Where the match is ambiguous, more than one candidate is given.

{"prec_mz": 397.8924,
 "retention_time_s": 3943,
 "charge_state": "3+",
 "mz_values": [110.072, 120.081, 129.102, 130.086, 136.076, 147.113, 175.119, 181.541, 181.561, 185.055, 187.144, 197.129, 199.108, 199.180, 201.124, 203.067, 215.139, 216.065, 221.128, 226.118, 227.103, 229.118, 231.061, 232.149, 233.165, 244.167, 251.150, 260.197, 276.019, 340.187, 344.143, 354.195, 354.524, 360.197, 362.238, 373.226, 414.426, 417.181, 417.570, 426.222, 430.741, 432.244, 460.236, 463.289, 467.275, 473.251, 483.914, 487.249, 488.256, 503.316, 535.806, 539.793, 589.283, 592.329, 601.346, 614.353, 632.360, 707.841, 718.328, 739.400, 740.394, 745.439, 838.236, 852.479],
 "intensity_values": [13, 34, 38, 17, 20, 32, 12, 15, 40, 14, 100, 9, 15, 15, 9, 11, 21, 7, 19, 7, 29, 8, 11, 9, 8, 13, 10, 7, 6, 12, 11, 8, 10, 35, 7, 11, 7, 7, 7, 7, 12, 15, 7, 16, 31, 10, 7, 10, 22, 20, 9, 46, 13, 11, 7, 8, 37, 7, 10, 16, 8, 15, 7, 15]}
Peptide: LPELFETSKK
P(correct): 99%
Mods: none | Theoretical neutral mass: 1190.6547 Da | Precursor error: +0.6 ppm | Intensity explained: 28% | Bonds covered: 7 of 9 | Protein match: Immunoglobulin-binding protein 1 (Igbp1, Q61249) | Species: Mus musculus | Measured neutral mass: 1190.655 Da | Residues whose order the peaks leave open: P2-E3, S8-K9
Annotated peaks: 120.081 immonium F; 129.102 y1-H2O; 130.086 y1-NH3; 147.113 y1; 232.149 y4²⁺; 340.187 b3; 360.197 y9³⁺; 362.238 y3; 463.289 y4; 539.793 y9²⁺; 592.329 y5; 739.400 y6; 852.479 y7

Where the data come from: Biological source: Mus musculus. Recorded for this sample: strain: immortalized bone-marrow-derived macrophages (iBMDM); material: cells; genotype: wild type; treatment: Pam3CSK4 priming then transfected Kdo2-lipid A (double stimulation); time: 6 h priming then 24 h transfection. The protease here was trypsin. Recorded with HCD fragmentation (instrument: LTQ Orbitrap Elite).